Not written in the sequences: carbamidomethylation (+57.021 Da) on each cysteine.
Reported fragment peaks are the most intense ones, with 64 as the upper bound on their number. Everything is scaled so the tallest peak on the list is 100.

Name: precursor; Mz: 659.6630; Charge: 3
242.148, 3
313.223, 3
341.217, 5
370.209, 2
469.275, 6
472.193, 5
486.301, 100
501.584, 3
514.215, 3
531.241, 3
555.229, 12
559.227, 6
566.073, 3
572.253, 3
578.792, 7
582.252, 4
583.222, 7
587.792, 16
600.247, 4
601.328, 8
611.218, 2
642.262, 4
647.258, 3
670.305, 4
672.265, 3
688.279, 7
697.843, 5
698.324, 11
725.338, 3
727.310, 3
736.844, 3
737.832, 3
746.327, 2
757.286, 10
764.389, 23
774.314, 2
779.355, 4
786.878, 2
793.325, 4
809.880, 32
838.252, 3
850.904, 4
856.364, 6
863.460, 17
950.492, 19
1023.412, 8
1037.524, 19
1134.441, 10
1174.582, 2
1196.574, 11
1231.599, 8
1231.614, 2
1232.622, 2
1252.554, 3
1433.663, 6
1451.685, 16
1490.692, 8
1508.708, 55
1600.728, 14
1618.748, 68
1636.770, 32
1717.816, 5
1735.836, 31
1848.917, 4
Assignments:
- 242.148: b3
- 313.223: a4
- 341.217: b4
- 469.275: b5
- 486.301: y4
- 578.792: y10-H2O++
- 587.792: y10++
- 601.328: y5
- 697.843: y12++
- 737.832: b15-NH3++
- 764.389: y6
- 809.880: y15-H2O++
- 863.460: y7
- 950.492: y8
- 1037.524: y9
- 1174.582: y10
- 1196.574: b13-NH3
- 1231.614: y11
- 1232.622: y11 M+1
- 1451.685: y13
- 1490.692: y14-H2O
- 1508.708: y14
- 1618.748: y15-H2O
- 1636.770: y15
- 1717.816: y16-H2O
- 1735.836: y16
- 1848.917: y17
Top candidate: GALVQGGYGHSSVYDPLTR (very strong, 99%)
Precursor error: -4.1 ppm; Protein match: Attractin-like isoform X1 (LOC113112894, A0A6P6QM44); Neutral mass: 1975.967 Da; Residues whose order the peaks leave open: G1-A2, P16-R19

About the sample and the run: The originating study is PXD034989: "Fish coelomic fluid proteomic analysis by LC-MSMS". The protease used was trypsin. Mass spectrometer: timsTOF Pro.